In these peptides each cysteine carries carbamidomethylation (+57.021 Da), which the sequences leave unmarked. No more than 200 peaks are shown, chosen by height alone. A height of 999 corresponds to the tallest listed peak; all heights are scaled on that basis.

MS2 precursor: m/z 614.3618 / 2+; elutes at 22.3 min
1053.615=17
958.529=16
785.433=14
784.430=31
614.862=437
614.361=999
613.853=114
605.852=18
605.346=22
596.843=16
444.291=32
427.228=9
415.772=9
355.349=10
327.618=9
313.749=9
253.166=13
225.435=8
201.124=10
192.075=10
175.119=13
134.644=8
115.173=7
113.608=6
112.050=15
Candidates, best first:
- LRGTIQDVAVR (prob. 0.90)
Modified residues: none | Share of listed intensity explained: 84% | Protein: Exodeoxyribonuclease 7 large subunit (xseA, A0A0D8FT59) | Residues: 32-42 | Taxon: Ferrimicrobium acidiphilum | Residues the ladder does not order: L1-R2, G3-D7, V8-V10
What each peak is:
y1 175.119
b2-NH3 253.166
y4 444.291
parent^2+ 614.361
parent^2+ isotope 614.862
b7 784.430
b7 isotope 785.433
y9 958.529

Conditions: Derived from Ferrimicrobium acidiphilum DSM 19497. Experimental condition: strain: DSM 19497; material: cells. The enzyme used for digestion was trypsin. Instrument = Orbitrap Fusion; fragmentation = HCD.